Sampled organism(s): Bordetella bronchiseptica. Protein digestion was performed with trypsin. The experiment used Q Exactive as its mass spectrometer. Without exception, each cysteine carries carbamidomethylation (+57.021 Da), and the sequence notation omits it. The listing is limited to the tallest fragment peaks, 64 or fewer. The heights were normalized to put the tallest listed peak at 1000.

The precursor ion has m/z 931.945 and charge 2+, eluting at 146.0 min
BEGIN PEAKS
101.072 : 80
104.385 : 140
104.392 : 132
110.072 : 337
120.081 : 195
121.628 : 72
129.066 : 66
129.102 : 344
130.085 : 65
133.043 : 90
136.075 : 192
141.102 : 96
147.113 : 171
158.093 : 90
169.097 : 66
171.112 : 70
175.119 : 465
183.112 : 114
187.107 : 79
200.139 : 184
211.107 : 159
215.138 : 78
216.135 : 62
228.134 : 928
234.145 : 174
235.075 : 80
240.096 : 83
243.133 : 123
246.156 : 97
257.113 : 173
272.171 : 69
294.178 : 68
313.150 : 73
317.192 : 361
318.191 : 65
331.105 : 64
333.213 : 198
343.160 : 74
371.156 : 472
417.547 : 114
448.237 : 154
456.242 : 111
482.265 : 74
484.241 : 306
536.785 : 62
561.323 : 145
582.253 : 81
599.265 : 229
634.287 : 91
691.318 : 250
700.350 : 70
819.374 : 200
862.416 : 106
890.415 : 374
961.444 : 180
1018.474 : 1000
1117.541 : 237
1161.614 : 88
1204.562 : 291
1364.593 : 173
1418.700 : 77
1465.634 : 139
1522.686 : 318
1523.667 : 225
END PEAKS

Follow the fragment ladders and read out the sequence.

The precursor at m/z 931.945 with charge 2+ has a neutral mass of 1861.875 Da.

y ladder from the C-terminus, baseline water + proton = 19.018:
y1 175.119: +156.101 = R
y2 246.156: +71.037 = A
y3 317.192: +71.036 = A
y(n) 634.287: +317.095 = a gap, left open
y(n) 691.318: +57.031 = G
y(n) 819.374: +128.056 = Q
y(n) 890.415: +71.041 = A
y(n) 961.444: +71.029 = A
y(n) 1018.474: +57.030 = G
y(n) 1117.541: +99.067 = V
y(n) 1204.562: +87.021 = S
y(n) 1364.593: +160.031 = C(+57.02)
y(n) 1465.634: +101.041 = T
The whole peptide (MH+) lies 397.25 above the last y ion, matching a gap, left open

So far the sequence reads {397.25}TCSVGAAQG{317.095}AAR, with masses in place of the unread parts.

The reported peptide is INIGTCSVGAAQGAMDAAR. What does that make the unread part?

Gap 397.25 -> INIG (397.233)
Gap 317.095 -> AMD (317.105)
The peptide's calculated mass is 1861.877 Da.

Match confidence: 99%
Fragment annotation:
1018.474,y11
228.134,b2
175.119,y1
890.415,y9
317.192,y3
1522.686,y16
1204.562,y13
691.318,y7
1117.541,y12
819.374,y8
200.139,a2
961.444,y10
1364.593,y14
211.107,b2-NH3
1465.634,y15
246.156,y2
634.287,y6
158.093,y1-NH3
133.043,imm. C(cam)
101.072,imm. Q
187.107,internal-SV
482.265,b5-NH3
171.112,internal-IG
129.066,internal-GA
169.097,internal-SV-H2O